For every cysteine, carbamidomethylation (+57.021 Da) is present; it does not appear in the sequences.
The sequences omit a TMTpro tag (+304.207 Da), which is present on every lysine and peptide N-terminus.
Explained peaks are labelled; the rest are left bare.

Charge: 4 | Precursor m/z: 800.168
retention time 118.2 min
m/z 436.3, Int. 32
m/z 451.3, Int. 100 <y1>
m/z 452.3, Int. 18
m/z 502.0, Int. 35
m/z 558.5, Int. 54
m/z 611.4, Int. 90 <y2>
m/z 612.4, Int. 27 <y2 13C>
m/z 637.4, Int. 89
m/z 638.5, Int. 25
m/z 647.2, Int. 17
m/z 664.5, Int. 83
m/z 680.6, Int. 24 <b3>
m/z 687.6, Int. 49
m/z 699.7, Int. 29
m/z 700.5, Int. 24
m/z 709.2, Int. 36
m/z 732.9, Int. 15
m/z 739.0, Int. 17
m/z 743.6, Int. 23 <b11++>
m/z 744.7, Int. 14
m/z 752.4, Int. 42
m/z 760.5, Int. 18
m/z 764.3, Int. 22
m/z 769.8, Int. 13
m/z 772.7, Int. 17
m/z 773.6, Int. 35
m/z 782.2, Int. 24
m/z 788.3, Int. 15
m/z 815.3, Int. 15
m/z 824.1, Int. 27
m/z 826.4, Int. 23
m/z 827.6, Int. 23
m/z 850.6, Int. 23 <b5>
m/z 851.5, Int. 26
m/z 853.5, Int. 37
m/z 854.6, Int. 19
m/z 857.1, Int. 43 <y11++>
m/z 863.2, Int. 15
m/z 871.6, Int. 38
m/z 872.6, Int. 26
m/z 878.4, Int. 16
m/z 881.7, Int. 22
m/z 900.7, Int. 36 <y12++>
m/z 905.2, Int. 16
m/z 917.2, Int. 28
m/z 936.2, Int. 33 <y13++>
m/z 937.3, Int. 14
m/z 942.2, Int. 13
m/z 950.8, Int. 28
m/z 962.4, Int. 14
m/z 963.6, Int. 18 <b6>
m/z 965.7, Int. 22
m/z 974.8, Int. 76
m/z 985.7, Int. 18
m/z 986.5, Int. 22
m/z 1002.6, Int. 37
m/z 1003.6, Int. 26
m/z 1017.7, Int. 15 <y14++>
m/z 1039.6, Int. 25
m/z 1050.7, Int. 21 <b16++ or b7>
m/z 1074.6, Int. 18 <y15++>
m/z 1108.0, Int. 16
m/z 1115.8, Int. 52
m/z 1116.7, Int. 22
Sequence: FVELGLSNYASWEVAEICTLCK
How sure: confident, 99%
PTMs: only the fixed ones
Elemental formula: C132[13C]14H227N29[15N]4O42S2
Bond coverage: 10 of 21
Observed mass: 3196.643 Da
Order not fixed by the main ion series: F1-E3, L4-G5, W12-L20

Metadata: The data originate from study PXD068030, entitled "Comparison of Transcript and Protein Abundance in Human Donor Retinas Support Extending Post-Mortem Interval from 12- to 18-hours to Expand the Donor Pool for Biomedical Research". The origin of the sample is Homo sapiens. Recorded for this sample: material: retina (macular punch inferior to fovea); mixed in multiplex: post-mortem interval 12 h and 18 h, 7 donors; fraction: high pH fraction 32% acetonitrile. Cleavage enzyme: trypsin. Note that the data were acquired on Orbitrap Eclipse with CID fragmentation. Expect fragment mass errors of up to 0.5 m/z.